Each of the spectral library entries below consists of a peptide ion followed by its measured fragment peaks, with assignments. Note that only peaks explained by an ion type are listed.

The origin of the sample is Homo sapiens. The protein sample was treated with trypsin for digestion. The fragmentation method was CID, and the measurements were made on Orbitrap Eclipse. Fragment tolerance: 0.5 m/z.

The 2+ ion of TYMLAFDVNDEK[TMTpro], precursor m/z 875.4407
433.3 10 y1-H2O
451.3 75 y1
562.3 27 b5-H2O
580.3 46 b5 or y2
695.4 33 y3
709.4 22 b6-H2O
727.4 20 b6
743.5 34 y10(2+)
809.5 97 y4
810.6 27 y4 M+1
824.5 16 b7-H2O
842.4 29 b7
908.5 40 y5
923.5 19 b8-H2O
941.5 32 b8
1023.6 83 y6
1024.6 14 y6 M+1
1055.5 12 b9
1170.6 100 y7
1171.7 20 y7 M+1
1241.6 46 y8
1242.6 12 y8 M+1
1299.6 23 b11
Probability: 99%